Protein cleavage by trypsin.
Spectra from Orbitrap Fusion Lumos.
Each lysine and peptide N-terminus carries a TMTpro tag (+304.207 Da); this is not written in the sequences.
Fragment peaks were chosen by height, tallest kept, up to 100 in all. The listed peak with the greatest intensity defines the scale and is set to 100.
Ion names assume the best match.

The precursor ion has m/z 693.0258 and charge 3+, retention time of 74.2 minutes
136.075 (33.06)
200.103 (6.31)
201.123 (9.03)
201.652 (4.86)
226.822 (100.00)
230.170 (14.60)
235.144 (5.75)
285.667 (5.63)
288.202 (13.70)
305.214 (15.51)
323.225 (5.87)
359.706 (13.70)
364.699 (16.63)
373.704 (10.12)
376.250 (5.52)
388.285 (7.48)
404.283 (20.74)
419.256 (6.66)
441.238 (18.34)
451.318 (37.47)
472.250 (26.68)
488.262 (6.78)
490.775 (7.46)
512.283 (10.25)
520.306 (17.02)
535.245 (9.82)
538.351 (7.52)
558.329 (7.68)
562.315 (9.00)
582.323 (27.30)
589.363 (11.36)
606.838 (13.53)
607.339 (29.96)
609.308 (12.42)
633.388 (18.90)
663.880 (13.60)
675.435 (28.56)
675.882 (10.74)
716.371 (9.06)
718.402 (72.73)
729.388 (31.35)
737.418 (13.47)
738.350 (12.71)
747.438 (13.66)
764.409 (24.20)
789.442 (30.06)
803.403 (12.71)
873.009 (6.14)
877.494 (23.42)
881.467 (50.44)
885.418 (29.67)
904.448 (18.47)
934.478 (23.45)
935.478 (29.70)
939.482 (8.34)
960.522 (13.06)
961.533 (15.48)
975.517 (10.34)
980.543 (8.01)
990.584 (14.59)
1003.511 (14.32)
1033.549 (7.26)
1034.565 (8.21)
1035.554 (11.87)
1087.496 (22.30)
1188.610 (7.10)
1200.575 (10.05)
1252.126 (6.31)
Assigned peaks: y4 (472.250) | y5 (609.308) | y6 (738.350) | y7 (885.418) | y8 (1087.496) | y9 (1200.575) | b3 (562.315) | b5 (764.409) | b6 (877.494) | b7 (990.584) | y8-H2O^2 (535.245) | tag ion (305.214)
Best match: EGATTLLW[Oxidation]FEHPAER (prob. 0.90)
Calculated mass: 2076.0601 Da; Mass error: -2.2 ppm; Cleavages seen: 8 of 14; Measured neutral mass: 2076.056 Da; Order not fixed by the main ion series: E1-A3, P12-R15